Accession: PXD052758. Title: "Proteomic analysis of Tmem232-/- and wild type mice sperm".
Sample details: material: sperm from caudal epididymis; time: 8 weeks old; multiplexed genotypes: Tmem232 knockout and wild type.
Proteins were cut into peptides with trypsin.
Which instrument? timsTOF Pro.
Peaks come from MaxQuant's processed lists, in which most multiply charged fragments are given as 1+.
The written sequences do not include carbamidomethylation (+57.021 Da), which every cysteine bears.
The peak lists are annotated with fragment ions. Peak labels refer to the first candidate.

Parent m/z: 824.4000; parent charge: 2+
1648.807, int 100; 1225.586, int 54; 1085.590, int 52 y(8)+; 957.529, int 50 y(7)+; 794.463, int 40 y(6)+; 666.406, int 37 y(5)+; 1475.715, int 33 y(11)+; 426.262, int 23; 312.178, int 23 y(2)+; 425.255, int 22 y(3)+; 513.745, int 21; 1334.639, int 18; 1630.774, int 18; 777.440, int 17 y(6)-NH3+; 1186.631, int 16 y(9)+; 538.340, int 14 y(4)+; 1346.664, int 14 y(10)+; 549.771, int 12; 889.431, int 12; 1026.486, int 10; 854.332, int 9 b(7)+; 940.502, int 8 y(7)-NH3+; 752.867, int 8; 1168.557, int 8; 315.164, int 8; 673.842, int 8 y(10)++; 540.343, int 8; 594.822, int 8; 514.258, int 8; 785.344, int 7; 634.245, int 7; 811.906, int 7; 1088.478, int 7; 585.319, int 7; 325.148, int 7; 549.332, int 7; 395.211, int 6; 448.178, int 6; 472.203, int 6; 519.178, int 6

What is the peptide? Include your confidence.
TAECTQYQQILHR
Assignment confidence: 99%

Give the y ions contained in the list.
y2, y3, y4, y5, y6, y7, y8, y9, y10 and y11.

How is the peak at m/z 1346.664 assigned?
The peak at m/z 1346.664 comes from y(10)+, that is, the last 10 residues (CTQYQQILHR), charge 1+.

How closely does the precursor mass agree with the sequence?
The error is +1.2 ppm, given a calculated m/z of 824.3990.

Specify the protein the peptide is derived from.
Calcium-responsive transactivator (Ss18l1, Q8BW22), residues 44 to 56.